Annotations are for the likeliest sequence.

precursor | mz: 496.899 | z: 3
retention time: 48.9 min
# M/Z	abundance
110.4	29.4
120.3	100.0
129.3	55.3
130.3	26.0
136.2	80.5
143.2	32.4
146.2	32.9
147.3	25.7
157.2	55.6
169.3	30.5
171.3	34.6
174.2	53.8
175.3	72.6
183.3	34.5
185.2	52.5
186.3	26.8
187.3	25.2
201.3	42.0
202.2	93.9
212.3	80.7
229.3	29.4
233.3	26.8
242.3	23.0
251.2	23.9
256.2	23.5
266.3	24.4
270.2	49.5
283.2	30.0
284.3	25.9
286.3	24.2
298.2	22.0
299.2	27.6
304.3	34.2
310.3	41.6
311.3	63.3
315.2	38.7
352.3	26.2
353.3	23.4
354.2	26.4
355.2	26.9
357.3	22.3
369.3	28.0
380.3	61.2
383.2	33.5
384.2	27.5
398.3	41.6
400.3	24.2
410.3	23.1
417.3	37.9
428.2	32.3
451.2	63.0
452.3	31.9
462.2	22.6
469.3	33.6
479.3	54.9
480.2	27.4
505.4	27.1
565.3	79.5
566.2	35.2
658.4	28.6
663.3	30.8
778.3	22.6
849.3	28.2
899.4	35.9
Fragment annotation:
y1 +R: 175.3
y2 +E: 304.3
y3 +F: 451.2
y4 +N: 565.3
y7 +GSW(kyn): 899.4
b2 +SN: 202.2
b3 +L: 315.2
b4 +F: 462.2
y1-H2O: 157.2
y8-H2O++: 505.4
b3-NH3: 298.2
a2: 174.2
Imm-F: 120.3
y4 13C: 566.2
Rank 1: SNLFQGSW(kyn)NFER - fairly confident
Molecular formula: C66H93N19O21; Matched intensity: 30%; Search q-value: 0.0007; Organism: Escherichia coli; Measured neutral mass: 1487.675 Da

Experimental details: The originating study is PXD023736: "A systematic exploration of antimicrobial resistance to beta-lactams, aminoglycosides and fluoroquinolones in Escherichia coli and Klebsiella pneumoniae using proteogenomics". Derived from Escherichia coli. The digesting enzyme was trypsin. Fragmentation by HCD; spectra measured on Orbitrap Fusion Lumos. Expect fragment mass errors of up to 0.5 m/z.